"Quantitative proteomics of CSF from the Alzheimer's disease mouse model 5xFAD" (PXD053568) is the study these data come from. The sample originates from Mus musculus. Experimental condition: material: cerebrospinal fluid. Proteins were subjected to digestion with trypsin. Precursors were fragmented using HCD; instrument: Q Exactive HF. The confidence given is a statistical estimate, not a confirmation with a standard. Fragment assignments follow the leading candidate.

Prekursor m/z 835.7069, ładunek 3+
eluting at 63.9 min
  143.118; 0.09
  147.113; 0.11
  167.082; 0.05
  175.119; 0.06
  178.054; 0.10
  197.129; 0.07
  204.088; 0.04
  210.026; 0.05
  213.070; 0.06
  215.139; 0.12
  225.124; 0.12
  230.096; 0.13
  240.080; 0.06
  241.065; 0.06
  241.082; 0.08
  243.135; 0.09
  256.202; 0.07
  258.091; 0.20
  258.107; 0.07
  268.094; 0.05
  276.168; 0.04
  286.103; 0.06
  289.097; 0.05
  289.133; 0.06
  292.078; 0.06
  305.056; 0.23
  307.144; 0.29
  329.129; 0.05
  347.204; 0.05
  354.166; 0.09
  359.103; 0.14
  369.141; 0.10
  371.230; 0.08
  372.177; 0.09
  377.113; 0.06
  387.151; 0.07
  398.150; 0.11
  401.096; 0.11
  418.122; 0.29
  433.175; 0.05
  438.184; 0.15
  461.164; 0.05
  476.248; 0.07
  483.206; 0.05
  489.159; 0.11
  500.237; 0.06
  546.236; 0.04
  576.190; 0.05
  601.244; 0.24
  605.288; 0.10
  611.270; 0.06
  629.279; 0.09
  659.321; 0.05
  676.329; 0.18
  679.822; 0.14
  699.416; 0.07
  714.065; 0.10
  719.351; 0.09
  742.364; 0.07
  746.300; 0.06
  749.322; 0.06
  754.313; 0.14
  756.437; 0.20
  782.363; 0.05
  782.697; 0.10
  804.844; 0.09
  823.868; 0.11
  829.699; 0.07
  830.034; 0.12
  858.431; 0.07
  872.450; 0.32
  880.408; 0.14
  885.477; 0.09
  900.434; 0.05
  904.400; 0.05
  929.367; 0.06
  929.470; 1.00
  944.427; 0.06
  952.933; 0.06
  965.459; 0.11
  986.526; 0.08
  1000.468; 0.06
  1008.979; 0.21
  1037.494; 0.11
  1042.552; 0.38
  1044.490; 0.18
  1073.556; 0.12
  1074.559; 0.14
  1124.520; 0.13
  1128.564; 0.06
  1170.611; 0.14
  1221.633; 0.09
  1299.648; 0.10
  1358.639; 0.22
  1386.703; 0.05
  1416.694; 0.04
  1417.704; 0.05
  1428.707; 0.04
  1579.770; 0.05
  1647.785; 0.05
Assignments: y1 +K at 147.113, y2 +C[Carbamidomethyl] at 307.144, y3 +M at 438.184, y4 +Y at 601.244, y7 +SLV at 900.434, y8 +H at 1037.494, y9 +S at 1124.520, y11 +PH at 1358.639, y11²⁺ at 679.822, y13²⁺ +C[Carbamidomethyl]Q at 823.868, y14²⁺ +L at 880.408, y16²⁺ +GL at 965.459, y17²⁺ +S at 1008.979, y18²⁺ +A at 1044.490, y20³⁺ +PC[Carbamidomethyl] at 782.363, b2 +C[Carbamidomethyl]P at 258.091, b3 +C[Carbamidomethyl] at 418.122, b4 +A at 489.159, b5 +S at 576.190, b7 +GL at 746.300, b17²⁺ at 952.933, y2-H2O at 289.133, y17-NH3²⁺ at 1000.468, b2-H2O at 240.080, b17-NH3²⁺ at 944.427, a2 at 230.096, a4 at 461.164, parent-H2O³⁺ at 829.699, parent-NH3³⁺ at 830.034, internal PC[Carbamidomethyl]A at 329.129, internal SGLL at 371.230, y20³⁺+i at 782.697
Matches: {"C[Carbamidomethyl]PC[Carbamidomethyl]ASGLLC[Carbamidomethyl]QPHSHSLVYMC[Carbamidomethyl]K": "99%"}
Calculated monoisotopic mass: 2504.0891 Da
Backbone bonds with an ion: 15 of 20
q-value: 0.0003
Precursor neutral mass: 2504.099 Da
Stretches of unproven order: G6-L7, C9-Q10, P11-H12, S15-V17